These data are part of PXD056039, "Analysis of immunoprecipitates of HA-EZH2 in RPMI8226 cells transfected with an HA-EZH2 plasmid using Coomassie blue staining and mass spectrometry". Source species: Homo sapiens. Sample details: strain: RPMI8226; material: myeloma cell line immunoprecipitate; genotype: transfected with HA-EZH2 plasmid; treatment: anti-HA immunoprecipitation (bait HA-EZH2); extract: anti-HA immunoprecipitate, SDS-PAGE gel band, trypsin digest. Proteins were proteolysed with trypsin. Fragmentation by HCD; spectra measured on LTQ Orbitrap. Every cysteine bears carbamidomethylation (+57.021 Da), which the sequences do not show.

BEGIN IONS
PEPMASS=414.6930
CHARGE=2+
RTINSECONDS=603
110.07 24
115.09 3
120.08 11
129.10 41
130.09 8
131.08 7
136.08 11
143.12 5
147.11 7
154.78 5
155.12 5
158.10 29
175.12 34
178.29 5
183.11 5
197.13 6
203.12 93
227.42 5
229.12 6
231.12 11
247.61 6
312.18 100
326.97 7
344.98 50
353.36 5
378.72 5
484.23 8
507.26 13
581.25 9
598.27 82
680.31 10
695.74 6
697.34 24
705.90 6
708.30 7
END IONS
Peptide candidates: {"MVNGDHR": "99%"}
Mods: none; Calculated monoisotopic mass: 827.3708 Da; Error: +0.8 ppm; Matched intensity: 60%; Backbone bonds with an ion: 5 of 6; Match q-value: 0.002; Observed mass: 827.371 Da; Termini: one end was not made by the enzyme
Peak identities: 175.12 is y1; 312.18 is y2; 484.23 is y4; 598.27 is y5; 697.34 is y6; 231.12 is b2; 581.25 is y5-NH3; 680.31 is y6-NH3; 203.12 is a2; 110.07 is imm. H